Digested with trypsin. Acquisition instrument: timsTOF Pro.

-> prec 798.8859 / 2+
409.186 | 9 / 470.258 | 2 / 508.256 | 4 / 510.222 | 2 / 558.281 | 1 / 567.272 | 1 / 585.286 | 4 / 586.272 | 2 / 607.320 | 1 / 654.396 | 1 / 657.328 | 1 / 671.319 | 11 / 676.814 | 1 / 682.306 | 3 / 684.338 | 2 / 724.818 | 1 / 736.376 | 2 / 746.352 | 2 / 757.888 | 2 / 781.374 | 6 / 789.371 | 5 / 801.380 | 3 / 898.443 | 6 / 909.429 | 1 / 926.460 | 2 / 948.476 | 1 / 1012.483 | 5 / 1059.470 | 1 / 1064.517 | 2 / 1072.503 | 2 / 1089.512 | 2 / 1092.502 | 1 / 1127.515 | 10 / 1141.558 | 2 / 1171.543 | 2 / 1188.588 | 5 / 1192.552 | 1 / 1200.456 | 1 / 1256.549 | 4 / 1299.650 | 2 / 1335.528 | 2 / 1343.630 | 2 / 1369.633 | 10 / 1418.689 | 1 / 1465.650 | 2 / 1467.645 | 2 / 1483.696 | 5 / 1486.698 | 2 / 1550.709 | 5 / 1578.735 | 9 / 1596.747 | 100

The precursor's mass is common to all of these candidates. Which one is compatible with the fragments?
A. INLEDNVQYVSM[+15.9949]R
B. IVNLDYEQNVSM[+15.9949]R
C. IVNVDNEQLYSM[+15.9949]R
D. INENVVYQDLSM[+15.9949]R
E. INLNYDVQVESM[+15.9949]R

Which one? A, INLEDNVQYVSM[+15.9949]R. Matched b and y ion counts: 14 for A, 5 for B, 3 for C, 4 for D and 5 for E.

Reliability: 99%
Annotated peaks:
m/z 409.186: y(3)
m/z 508.256: y(4)
m/z 671.319: y(5)
m/z 898.443: y(7)
m/z 1012.483: y(8)
m/z 1127.515: y(9)
m/z 1256.549: y(10)
m/z 1369.633: y(11)
m/z 1483.696: y(12)
m/z 470.258: b(4)
m/z 585.286: b(5)
m/z 926.460: b(8)
m/z 1089.512: b(9)
m/z 1188.588: b(10)
m/z 607.320: y(5)-CH4SO
m/z 1192.552: y(10)-CH4SO
m/z 676.814: y(11)-NH3^2
m/z 1465.650: y(12)-H2O
m/z 567.272: b(5)-H2O
m/z 682.306: b(6)-NH3
m/z 781.374: b(7)-NH3
m/z 909.429: b(8)-NH3
m/z 1072.503: b(9)-NH3
m/z 1171.543: b(10)-NH3